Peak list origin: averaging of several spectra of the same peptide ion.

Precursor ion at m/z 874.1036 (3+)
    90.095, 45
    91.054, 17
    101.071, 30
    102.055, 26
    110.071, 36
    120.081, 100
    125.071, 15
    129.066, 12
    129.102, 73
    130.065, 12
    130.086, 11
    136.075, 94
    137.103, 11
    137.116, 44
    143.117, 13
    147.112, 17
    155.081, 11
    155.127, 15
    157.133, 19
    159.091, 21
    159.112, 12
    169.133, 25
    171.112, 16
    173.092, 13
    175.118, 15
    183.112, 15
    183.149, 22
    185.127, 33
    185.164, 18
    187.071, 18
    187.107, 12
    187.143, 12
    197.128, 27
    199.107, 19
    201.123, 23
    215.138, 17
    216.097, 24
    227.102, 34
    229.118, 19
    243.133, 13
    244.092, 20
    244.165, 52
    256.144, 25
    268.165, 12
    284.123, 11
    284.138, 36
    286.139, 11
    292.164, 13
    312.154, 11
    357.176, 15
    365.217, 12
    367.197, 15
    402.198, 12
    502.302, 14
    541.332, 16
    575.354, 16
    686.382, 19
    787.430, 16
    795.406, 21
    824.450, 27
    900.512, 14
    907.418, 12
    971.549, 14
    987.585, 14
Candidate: M[Carboxy]IPAPLLGEIPWLAENPENAATGK[Carboxy]
Estimated probability: 60%
Also possible: none in contention
Peak labels:
imm(E)	102.055
imm(W)	159.091
y1-18	173.092
y4-18	402.198

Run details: Species sampled: Escherichia coli. Acquired with HCD fragmentation.